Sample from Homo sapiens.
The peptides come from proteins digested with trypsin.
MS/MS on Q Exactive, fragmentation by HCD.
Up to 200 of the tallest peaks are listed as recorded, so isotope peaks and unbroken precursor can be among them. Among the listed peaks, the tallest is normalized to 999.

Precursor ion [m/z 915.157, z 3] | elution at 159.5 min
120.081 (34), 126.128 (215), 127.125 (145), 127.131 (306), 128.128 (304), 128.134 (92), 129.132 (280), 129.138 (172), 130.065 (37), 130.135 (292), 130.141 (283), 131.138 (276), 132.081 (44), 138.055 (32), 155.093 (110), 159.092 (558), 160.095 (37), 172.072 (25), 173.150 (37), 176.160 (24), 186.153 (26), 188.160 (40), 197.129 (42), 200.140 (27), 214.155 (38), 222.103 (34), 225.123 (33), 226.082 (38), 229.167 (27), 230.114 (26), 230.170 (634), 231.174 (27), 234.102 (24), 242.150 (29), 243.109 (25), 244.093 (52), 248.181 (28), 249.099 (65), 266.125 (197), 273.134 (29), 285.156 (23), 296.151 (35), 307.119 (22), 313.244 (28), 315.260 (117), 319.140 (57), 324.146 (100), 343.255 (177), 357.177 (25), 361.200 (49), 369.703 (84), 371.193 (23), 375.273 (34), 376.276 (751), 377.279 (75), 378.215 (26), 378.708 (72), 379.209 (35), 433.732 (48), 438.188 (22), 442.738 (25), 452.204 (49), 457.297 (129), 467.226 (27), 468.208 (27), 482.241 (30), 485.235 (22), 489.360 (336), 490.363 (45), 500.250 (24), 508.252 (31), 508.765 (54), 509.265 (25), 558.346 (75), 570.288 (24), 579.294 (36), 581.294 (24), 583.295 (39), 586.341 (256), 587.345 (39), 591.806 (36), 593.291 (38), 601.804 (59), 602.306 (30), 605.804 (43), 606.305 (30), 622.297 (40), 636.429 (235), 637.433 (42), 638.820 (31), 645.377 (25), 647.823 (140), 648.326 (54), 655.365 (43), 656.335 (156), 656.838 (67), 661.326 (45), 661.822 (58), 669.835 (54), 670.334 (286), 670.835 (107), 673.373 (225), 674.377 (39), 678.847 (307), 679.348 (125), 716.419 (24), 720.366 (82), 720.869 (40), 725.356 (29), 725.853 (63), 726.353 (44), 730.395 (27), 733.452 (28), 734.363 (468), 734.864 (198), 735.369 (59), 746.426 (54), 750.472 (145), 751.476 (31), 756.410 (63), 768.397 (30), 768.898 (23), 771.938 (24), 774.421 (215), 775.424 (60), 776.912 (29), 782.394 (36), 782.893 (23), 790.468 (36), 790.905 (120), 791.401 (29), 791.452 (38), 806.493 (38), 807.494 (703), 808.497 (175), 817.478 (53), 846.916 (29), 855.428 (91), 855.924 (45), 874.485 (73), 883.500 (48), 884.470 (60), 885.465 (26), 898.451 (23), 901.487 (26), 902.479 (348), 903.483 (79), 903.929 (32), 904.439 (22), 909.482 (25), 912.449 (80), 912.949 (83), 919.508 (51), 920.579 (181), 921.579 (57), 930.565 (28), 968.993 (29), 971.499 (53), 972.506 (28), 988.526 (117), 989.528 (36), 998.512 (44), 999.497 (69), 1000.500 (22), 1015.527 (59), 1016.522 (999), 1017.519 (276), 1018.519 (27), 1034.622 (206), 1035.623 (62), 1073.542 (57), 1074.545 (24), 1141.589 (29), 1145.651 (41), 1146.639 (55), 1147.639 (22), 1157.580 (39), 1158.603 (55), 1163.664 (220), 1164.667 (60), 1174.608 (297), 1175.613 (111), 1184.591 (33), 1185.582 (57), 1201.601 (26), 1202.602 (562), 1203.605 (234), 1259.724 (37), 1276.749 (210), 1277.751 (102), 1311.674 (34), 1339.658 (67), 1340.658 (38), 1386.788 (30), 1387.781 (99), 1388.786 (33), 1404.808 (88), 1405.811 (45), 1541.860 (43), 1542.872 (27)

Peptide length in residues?
19 residues in total.

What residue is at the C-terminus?
It is lysine (K).

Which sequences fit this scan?
1. [+229.1629]-INESTQNWHQLENIGNFIK[+229.1629] [99%]

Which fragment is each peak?
immonium F at 120.081; reporter at 126.128; reporter at 127.125; reporter at 127.131; reporter at 128.128; reporter at 128.134; reporter at 129.132; reporter at 129.138; reporter at 130.135; reporter at 130.141; reporter at 131.138; immonium W at 159.092; immonium W 13C at 160.095; internal-GN at 172.072; internal-QL-CO at 214.155; internal-NE-H2O at 226.082; internal-TQ at 230.114; tag ion at 230.170; tag ion 13C at 231.174; internal-QL at 242.150; internal-QN at 243.109; internal-NE at 244.093; internal-HQ at 266.125; internal-NIG at 285.156; internal-WH-CO at 296.151; a1 at 315.260; internal-GNF at 319.140; internal-WH at 324.146; b1 at 343.255; internal-LEN at 357.177; internal-QLE at 371.193; y1 at 376.276; y1 13C at 377.279; internal-HQL at 379.209; internal-NWH at 438.188; internal-WHQ at 452.204; b2 at 457.297; internal-QLEN at 485.235; y2 at 489.360; y2 13C at 490.363; internal-HQLE at 508.252; a3 at 558.346; b3 at 586.341; b3 13C at 587.345; y3 at 636.429; y3 13C at 637.433; a4 at 645.377; b4-H2O at 655.365; b9-H2O²⁺ at 661.326; b9-NH3²⁺ at 661.822; b9²⁺ at 670.334; b9²⁺ 13C at 670.835; b4 at 673.373; b4 13C at 674.377; b10-H2O²⁺ at 725.356; b10-NH3²⁺ at 725.853; b10-NH3²⁺ 13C at 726.353; y4-NH3 at 733.452; b10²⁺ at 734.363; b10²⁺ 13C at 734.864; b10²⁺ 13C2 at 735.369; a5 at 746.426; y4 at 750.472; y4 13C at 751.476; b5-H2O at 756.410; b5 at 774.421; b5 13C at 775.424; b11-NH3²⁺ at 782.394; b11-NH3²⁺ 13C at 782.893; y5-NH3 at 790.468; b11²⁺ at 790.905; b11²⁺ 13C at 791.401; y5 at 807.494; y5 13C at 808.497; b12-NH3²⁺ at 846.916; b12²⁺ at 855.428; b12²⁺ 13C at 855.924; a6 at 874.485; b6-H2O at 884.470; b6 at 902.479; b6 13C at 903.483; b13-NH3²⁺ at 903.929; precursor-NH3³⁺ at 909.482; b13²⁺ at 912.449; b13²⁺ 13C at 912.949; y6 at 920.579; y6 13C at 921.579; b14²⁺ at 968.993; a7 at 988.526; a7 13C at 989.528; b7-H2O at 998.512; b7-NH3 at 999.497; b7-NH3 13C at 1000.500; b7 at 1016.522; b7 13C at 1017.519; b7 13C2 at 1018.519; y7 at 1034.622; y7 13C at 1035.623; y8-H2O at 1145.651; y8-NH3 at 1146.639; y8-NH3 13C at 1147.639; y8 at 1163.664; y8 13C at 1164.667; a8 at 1174.608; a8 13C at 1175.613; b18²⁺ at 1184.591; b8-NH3 at 1185.582; b8 at 1202.602; b8 13C at 1203.605; y9-NH3 at 1259.724; y9 at 1276.749; y9 13C at 1277.751; a9 at 1311.674; b9 at 1339.658; b9 13C at 1340.658; y10-H2O at 1386.788; y10-NH3 at 1387.781; y10-NH3 13C at 1388.786; y10 at 1404.808; y10 13C at 1405.811; y11 at 1541.860; y11 13C at 1542.872

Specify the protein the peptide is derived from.
Calponin-1 (CNN1, P51911), residues 75 to 93.